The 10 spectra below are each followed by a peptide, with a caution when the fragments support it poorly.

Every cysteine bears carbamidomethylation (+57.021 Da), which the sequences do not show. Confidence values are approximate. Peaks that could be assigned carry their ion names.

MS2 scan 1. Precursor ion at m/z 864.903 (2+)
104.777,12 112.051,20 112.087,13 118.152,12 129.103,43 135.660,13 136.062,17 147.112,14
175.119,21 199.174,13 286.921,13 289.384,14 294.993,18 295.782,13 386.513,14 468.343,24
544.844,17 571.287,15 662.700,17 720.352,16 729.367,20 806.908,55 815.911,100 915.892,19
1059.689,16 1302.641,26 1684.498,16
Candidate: not identified

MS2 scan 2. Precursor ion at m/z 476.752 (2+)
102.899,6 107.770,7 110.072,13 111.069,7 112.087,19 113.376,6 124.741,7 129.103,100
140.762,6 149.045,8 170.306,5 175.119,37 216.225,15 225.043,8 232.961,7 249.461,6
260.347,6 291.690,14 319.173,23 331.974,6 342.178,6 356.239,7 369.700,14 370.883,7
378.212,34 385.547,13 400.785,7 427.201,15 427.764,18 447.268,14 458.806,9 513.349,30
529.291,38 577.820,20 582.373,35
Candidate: none found

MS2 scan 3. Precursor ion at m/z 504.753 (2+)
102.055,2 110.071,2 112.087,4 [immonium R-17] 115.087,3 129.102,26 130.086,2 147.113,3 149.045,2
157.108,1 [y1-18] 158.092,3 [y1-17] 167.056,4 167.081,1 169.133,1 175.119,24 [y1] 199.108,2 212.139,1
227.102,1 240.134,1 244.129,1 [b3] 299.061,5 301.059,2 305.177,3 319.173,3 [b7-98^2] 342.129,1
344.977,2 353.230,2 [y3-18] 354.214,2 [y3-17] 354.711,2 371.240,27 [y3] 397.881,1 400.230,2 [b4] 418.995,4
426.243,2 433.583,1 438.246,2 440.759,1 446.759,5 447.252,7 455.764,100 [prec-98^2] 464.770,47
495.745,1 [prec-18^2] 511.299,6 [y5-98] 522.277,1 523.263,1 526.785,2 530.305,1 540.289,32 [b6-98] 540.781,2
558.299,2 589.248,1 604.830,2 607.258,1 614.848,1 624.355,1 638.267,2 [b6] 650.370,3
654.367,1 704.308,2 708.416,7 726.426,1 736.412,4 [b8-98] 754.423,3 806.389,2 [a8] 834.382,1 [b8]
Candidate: SGVRGT[+79.9663]PVR [0.99]

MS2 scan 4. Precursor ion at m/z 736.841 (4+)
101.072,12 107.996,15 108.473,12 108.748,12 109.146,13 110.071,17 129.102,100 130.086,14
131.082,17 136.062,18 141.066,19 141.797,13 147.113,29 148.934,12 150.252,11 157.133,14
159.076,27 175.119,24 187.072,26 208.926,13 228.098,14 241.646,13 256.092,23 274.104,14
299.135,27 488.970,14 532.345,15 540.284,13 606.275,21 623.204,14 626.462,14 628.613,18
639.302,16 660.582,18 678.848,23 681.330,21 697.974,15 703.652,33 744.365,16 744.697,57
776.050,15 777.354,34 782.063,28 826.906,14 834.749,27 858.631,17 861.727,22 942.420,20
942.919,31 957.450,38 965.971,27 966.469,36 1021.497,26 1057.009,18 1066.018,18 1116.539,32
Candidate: no peptide assigned

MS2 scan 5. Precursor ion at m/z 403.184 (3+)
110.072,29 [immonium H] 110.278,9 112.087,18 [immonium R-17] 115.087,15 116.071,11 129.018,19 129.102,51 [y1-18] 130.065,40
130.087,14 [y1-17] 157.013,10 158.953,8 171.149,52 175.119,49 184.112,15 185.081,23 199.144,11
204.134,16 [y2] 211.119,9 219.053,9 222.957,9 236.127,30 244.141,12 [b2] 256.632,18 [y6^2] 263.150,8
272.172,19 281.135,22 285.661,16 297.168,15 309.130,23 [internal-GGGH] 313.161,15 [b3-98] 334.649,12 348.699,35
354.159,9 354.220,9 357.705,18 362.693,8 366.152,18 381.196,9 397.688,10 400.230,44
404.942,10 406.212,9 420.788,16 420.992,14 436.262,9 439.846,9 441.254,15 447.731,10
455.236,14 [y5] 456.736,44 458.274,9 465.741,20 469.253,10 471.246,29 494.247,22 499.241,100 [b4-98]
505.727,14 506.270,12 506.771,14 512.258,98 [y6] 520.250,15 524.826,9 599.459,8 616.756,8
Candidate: SRS[+79.9663]WVGGGHGK [0.90]; or S[+79.9663]RSWVGGGHGK [0.10]
The site of the modification is ambiguous.

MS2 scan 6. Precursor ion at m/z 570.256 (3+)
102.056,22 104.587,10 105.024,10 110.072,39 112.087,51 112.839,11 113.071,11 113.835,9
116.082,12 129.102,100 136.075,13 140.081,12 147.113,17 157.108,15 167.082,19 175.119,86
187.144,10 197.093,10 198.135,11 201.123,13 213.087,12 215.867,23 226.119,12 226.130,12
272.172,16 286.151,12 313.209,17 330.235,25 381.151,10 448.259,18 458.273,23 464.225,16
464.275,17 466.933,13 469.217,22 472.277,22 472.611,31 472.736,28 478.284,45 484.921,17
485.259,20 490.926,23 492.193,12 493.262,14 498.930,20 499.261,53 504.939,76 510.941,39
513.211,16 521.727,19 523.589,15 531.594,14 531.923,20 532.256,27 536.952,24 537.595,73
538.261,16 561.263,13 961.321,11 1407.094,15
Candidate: unassigned

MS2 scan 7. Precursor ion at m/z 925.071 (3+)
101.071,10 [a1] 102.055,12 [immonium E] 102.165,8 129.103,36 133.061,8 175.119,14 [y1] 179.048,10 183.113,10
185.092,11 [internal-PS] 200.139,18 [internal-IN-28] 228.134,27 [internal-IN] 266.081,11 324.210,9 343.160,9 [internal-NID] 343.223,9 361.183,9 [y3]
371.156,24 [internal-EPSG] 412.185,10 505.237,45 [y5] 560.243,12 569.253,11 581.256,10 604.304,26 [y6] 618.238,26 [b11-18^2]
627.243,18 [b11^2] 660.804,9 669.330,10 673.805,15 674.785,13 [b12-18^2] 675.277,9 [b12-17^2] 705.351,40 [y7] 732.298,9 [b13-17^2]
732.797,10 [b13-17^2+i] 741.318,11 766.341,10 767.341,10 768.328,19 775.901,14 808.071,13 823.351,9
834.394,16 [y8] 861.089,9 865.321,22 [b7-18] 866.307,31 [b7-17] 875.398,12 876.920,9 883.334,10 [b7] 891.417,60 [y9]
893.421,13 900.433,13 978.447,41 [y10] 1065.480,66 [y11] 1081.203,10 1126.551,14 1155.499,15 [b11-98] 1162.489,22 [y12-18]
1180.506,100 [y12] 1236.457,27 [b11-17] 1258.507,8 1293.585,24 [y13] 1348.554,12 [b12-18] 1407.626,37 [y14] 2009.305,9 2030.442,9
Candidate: QT[+79.9663]SNRSEPSGEINIDSSGETVGSGER [0.50]; or QTS[+79.9663]NRSEPSGEINIDSSGETVGSGER [0.35]; or QTSNRS[+79.9663]EPSGEINIDSSGETVGSGER [0.10]
The site of the modification is ambiguous.

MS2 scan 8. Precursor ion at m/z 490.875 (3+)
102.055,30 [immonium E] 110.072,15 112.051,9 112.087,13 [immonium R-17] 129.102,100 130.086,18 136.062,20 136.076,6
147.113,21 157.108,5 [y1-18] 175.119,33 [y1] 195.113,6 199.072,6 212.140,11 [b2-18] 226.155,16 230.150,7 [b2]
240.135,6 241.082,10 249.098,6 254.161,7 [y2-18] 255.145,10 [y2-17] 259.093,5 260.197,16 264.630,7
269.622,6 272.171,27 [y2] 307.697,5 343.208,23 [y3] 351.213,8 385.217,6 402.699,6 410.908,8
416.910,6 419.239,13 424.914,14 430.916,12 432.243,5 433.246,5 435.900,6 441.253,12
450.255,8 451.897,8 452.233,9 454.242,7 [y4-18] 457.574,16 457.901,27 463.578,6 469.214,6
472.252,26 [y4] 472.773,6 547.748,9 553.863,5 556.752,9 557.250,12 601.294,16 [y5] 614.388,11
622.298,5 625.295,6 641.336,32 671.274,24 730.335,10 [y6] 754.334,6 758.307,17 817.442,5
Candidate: KTSQS[+79.9663]EEEEAPR [0.55]; or KTS[+79.9663]QSEEEEAPR [0.40]
The site of the modification is ambiguous.

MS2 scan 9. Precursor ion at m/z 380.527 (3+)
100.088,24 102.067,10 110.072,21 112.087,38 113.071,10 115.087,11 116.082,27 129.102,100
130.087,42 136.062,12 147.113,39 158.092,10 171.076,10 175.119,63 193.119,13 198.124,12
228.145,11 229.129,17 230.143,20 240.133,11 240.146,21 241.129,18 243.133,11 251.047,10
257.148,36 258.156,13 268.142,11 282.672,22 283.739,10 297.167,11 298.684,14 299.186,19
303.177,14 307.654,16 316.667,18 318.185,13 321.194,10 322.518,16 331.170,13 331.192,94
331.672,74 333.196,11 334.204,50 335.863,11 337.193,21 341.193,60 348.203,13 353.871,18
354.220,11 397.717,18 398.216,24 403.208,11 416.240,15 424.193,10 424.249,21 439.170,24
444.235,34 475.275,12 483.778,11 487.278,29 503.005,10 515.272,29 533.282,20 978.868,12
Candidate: none found

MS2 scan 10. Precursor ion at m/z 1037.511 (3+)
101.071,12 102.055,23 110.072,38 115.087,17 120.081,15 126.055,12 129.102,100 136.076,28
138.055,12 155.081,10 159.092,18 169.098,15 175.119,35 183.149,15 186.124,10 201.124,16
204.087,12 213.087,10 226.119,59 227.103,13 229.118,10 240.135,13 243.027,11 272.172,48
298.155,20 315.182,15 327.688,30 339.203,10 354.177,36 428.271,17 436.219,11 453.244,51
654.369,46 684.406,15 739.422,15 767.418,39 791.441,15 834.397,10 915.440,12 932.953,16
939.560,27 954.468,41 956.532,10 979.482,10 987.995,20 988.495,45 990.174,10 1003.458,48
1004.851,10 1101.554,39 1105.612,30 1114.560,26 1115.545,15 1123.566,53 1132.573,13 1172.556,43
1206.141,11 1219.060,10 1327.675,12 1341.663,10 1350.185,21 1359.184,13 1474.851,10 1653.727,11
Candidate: unassigned

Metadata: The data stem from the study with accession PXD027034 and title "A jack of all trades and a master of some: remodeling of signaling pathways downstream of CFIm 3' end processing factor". The biological source of the sample is Homo sapiens. The spectra were recorded on Q Exactive HF.